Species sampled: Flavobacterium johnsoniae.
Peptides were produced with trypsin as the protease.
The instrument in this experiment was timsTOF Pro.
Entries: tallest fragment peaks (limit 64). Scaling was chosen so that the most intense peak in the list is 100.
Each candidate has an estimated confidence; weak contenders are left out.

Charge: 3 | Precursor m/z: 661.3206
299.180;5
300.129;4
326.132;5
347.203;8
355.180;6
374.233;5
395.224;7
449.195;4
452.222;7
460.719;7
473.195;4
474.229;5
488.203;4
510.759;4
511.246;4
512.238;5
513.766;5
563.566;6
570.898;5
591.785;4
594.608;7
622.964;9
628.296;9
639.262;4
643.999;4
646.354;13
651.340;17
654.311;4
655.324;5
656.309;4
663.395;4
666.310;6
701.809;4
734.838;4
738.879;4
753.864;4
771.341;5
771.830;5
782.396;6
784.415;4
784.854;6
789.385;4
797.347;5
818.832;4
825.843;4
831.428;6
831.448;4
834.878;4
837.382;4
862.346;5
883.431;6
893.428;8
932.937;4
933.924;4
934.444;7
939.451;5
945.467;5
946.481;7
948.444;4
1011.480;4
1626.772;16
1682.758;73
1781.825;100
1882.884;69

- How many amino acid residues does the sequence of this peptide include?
  Length: 18 residues.

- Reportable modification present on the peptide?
  The answer is no.

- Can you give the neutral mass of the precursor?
  Neutral mass = 3 × (m/z − 1.00728) = 1980.940 Da.

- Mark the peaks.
  y3 at 374.233; y5 at 651.340; y6 at 782.396; y7 at 883.431; y8 at 1011.480; y13++ at 784.854; y15 at 1682.758; y16 at 1781.825; y16+++ at 594.608; y17 at 1882.884; b8++ at 355.180; b13++ at 666.310; y10-H2O++ at 628.296; y17-H2O++ at 932.937; b12-H2O++ at 591.785; precursor-H2O+++ at 655.324

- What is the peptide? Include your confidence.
  - VTVGGTHGFDQTMNYNLK	0.99